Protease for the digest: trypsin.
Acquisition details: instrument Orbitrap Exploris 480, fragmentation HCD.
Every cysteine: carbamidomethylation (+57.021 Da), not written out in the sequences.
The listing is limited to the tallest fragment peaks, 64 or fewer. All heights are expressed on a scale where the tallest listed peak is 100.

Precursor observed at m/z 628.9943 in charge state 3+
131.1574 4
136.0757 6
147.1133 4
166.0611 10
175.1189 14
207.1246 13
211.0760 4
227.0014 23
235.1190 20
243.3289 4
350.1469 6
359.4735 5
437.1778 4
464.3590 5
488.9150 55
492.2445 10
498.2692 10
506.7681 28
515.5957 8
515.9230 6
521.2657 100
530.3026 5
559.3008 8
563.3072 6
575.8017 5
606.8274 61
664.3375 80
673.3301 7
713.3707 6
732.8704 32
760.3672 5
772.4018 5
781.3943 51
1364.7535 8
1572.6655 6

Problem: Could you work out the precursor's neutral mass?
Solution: Result 1883.961 Da; calc: (m/z − 1.00728) × 3.

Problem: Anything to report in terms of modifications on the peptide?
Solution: Yes. To report: cyclisation to pyroglutamate on the N-terminus.

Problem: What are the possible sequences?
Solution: {"(-17.03)-QVLPHDSLPANSQPSRR": "99%"}

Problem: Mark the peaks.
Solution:
521.2657,b10^2+
664.3375,y12^2+
606.8274,y11^2+
781.3943,y14^2+
732.8704,y13^2+
506.7681,y9^2+
235.1190,int(PH)
175.1189,y1
207.1246,int(PH-CO)
673.3301,b6
563.3072,y10^2+
350.1469,int(PHD)
713.3707,y6-NH3
772.4018,y14-H2O^2+
760.3672,b7
437.1778,int(PHDS)

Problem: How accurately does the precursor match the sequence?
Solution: The m/z calculates to 628.9940, so the error is +0.5 ppm.

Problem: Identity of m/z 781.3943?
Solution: It is y14^2+ at m/z 781.3943: the last 14 residues (PHDSLPANSQPSRR), charge 2+.

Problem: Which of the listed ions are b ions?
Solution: b6, b7 and b10.